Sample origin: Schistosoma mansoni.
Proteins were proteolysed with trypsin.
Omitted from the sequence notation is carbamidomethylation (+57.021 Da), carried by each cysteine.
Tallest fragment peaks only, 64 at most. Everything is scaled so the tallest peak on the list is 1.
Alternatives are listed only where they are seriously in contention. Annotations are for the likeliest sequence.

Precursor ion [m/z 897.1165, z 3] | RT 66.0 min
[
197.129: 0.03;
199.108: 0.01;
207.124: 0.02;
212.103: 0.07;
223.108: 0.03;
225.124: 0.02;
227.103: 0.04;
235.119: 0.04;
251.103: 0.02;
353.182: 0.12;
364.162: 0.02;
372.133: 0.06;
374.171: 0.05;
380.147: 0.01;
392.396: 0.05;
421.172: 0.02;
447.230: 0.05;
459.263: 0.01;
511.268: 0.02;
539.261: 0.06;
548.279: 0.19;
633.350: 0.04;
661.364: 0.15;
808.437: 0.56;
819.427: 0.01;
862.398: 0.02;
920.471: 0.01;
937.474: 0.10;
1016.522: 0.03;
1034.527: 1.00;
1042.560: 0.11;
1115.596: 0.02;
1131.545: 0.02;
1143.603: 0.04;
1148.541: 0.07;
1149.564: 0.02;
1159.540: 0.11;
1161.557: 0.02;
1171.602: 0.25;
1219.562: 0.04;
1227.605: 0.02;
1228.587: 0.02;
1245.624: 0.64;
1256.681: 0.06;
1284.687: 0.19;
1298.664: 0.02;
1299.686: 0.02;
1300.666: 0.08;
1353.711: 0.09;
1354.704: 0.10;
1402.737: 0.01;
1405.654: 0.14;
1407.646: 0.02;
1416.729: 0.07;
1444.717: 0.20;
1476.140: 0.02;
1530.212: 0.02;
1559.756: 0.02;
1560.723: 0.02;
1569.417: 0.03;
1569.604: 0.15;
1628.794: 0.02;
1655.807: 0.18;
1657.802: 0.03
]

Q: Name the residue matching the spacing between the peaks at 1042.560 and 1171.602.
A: Difference 129.042, in line with glutamate (E) (residue mass 129.043).

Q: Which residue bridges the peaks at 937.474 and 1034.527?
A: The interval measures 97.053 and matches proline (P), residue mass 97.053.

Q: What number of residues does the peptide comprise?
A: Peptide length = 23 residues.

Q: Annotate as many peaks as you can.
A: a2 at 197.129; int PE-CO at 199.108; int PH-CO at 207.124; int PN at 212.103; b2 at 225.124; int PE at 227.103; int PH at 235.119; b3 at 353.182; int PHE at 364.162; int CPN at 372.133; int PEF at 374.171; y5 at 447.230; a4 at 511.268; b4 at 539.261; y6 at 548.279; y7 at 661.364; y9 at 937.474; y10-H2O at 1016.522; y10 at 1034.527; b8 at 1042.560; y11-NH3 at 1131.545; a9 at 1143.603; b9 at 1171.602; y12-H2O at 1227.605; y12-NH3 at 1228.587; y12 at 1245.624; b10 at 1284.687; y13 at 1405.654; a11 at 1416.729; b11 at 1444.717; b13 at 1655.807

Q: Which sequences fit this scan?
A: [-17.0265]-QIQWLRPHEICPNPEFITGGASR
How sure: confident, 99%
Not ruled out: n/a

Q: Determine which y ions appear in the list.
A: y5, y6, y7, y9, y10, y12 and y13.

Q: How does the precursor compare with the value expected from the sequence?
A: The m/z should be 897.1150 in theory, so the error is +1.7 ppm.

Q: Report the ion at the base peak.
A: That peak, m/z 1034.527, is y10: the last 10 residues (PEFITGGASR), charge 1+.

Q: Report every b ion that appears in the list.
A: b2, b3, b4, b8, b9, b10, b11 and b13.